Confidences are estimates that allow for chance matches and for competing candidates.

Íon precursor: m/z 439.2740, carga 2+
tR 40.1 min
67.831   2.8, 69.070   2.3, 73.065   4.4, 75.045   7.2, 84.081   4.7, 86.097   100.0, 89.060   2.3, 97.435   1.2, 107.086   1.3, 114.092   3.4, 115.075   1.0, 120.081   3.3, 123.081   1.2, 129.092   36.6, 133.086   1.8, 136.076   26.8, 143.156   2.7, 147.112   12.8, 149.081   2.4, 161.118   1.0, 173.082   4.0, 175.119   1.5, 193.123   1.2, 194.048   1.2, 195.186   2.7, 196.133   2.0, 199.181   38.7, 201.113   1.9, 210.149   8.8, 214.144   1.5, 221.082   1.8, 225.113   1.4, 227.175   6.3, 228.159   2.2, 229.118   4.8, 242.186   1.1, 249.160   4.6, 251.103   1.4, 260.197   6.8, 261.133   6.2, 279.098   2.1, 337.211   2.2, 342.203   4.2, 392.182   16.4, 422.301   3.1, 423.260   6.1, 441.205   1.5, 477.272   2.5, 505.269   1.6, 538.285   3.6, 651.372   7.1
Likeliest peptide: LILDYIK - firm
Mods: none
Chemical formula: C43H72N8O11
Theoretical neutral mass: 876.5321 Da
Matched intensity: 68%
Bonds covered: 5 of 6
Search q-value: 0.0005
Protein: NAD(P)-binding domain-containing protein (LOC112277312, A0A2K1IDM6)
Position in protein: 502-508
Marked peaks:
| m/z | ion |
|---|---|
| 147.112 | y1 |
| 260.197 | y2 |
| 423.260 | y3 |
| 538.285 | y4 |
| 651.372 | y5 |
| 227.175 | b2 |
| 242.186 | y2-H2O |
| 261.133 | y4-NH3^2+ |
| 199.181 | a2 |
| 229.118 | internal-LD |
| 251.103 | internal-DY-CO |
| 279.098 | internal-DY |
| 342.203 | internal-ILD |
| 392.182 | internal-LDY |
| 505.269 | internal-ILDY |
| 84.081 | imm K-NH3 |
| 86.097 | imm L/I |
| 136.076 | imm Y |

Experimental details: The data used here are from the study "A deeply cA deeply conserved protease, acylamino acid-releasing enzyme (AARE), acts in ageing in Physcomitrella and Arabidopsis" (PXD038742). The sample: organism: Physcomitrella patens. Protease for the digest: trypsin. The measurements were made on Q Exactive.